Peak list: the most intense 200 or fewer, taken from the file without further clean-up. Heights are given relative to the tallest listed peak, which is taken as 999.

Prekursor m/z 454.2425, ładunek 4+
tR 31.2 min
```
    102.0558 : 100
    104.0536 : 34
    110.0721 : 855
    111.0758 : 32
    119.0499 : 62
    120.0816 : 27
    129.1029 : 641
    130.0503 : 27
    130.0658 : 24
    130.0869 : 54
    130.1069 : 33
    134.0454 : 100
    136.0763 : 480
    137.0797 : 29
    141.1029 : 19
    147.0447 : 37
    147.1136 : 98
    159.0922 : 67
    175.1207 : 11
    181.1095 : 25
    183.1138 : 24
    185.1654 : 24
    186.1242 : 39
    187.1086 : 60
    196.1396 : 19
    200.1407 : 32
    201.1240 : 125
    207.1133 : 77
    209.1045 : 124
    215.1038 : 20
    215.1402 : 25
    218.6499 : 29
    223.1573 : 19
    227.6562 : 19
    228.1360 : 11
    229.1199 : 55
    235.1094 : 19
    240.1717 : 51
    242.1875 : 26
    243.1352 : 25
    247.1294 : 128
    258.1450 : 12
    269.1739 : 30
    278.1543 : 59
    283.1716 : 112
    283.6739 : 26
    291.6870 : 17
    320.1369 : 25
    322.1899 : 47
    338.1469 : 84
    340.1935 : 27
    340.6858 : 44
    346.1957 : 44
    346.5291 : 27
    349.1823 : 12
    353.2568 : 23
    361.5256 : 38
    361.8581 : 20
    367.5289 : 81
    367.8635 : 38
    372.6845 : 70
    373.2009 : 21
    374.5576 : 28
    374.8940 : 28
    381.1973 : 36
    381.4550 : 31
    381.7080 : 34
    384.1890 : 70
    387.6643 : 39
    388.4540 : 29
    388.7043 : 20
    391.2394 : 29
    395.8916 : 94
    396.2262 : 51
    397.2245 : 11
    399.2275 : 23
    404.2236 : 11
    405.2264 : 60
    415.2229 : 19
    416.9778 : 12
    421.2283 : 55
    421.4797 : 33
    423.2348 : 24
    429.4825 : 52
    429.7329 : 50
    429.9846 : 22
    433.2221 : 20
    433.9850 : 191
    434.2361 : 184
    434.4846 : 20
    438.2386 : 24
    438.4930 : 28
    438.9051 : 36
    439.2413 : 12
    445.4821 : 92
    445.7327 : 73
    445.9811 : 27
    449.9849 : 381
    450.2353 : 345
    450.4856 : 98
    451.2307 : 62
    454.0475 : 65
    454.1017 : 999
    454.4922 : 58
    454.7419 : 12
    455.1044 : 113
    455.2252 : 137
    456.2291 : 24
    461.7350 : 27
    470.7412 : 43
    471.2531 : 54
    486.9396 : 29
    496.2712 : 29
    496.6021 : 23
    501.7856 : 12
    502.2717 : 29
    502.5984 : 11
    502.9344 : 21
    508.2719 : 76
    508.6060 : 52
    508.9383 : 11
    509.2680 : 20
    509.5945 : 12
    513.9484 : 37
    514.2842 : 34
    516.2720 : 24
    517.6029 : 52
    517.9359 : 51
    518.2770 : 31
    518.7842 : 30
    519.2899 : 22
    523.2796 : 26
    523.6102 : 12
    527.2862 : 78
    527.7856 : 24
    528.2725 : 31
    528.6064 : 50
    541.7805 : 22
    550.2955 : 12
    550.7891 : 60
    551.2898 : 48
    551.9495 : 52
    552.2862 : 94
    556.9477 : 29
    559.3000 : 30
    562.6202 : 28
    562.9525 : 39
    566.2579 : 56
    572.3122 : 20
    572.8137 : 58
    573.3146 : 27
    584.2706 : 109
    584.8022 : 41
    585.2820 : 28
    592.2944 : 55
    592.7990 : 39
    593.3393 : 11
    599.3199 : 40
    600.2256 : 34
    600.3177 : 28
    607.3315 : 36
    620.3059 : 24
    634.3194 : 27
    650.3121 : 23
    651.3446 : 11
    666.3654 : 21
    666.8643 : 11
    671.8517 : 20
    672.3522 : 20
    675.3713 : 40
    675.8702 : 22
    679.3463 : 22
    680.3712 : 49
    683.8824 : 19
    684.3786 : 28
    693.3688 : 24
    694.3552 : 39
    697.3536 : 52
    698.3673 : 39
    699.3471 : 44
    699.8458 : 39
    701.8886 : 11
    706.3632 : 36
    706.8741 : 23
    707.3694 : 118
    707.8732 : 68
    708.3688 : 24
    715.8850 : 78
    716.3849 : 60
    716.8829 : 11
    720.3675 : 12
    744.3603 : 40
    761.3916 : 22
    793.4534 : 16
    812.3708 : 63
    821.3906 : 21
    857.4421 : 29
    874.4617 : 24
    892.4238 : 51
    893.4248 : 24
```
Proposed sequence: KKLEM(ox)DLKDLEAHID (0.99)
Modifications: oxidation on M5
Chemical formula: C78H132N20O27S
Error: +6.5 ppm
Share of listed intensity explained: 42%
Bond coverage: 12 of 14
Precursor neutral mass: 1812.941 Da
Stretches of unproven order: L3-M5
Fragment ions: 102.0558 = immonium E, 104.0536 = immonium M, 110.0721 = immonium H, 111.0758 = immonium H+i, 129.1029 = b2^2, 134.0454 = y1, 181.1095 = internal AH-CO, 209.1045 = internal AH, 215.1402 = internal LE-CO, 229.1199 = y2-H2O, 240.1717 = b2-NH3, 242.1875 = internal KL, 243.1352 = internal LE, 247.1294 = y2, 320.1369 = internal EAH-H2O, 322.1899 = internal AHI, 338.1469 = internal EAH, 349.1823 = y6^2, 353.2568 = b3-NH3, 372.6845 = b6-NH3^2, 373.2009 = b9^3, 381.1973 = b6^2, 384.1890 = y3, 438.2386 = parent-CH4SO^4, 438.4930 = parent-CH4SO^4+i, 449.9849 = parent-NH3^4, 450.2353 = parent-NH3^4+i, 450.4856 = parent-NH3^4+2i, 451.2307 = internal LEAH, 461.7350 = y8-H2O^2, 470.7412 = y8^2, 501.7856 = b8^2, 518.2770 = y9-H2O^2, 523.2796 = b13^3, 523.6102 = b13^3+i, 527.2862 = y9^2, 527.7856 = y9^2+i, 550.2955 = b9-H2O^2, 550.7891 = b9-NH3^2, 551.2898 = b9-NH3^2+i, 559.3000 = b9^2, 562.6202 = y14^3, 562.9525 = y14^3+i, 566.2579 = y5-H2O, 584.2706 = y5, 584.8022 = y10^2, 607.3315 = b10-NH3^2, 671.8517 = b11-NH3^2, 672.3522 = b11-NH3^2+i, 679.3463 = y6-H2O, 680.3712 = b11^2, 697.3536 = y6, 706.8741 = b12-H2O^2, 707.3694 = b12-NH3^2, 707.8732 = b12-NH3^2+i, 708.3688 = b12-NH3^2+2i, 715.8850 = b12^2, 716.3849 = b12^2+i, 716.8829 = b12^2+2i, 744.3603 = b6-NH3, 761.3916 = b6, 857.4421 = b7-NH3

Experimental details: Source species: Homo sapiens. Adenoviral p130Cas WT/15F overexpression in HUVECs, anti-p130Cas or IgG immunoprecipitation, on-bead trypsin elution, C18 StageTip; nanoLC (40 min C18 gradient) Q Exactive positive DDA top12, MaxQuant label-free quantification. Recorded for this sample: strain: HUVEC; material: endothelial cell lysate immunoprecipitate; treatment: VEGF; time: 10 min; extract: control IP (mouse IgG); method: nanoLC-MS/MS Q Exactive, label-free DDA. The spectra were recorded with HCD fragmentation.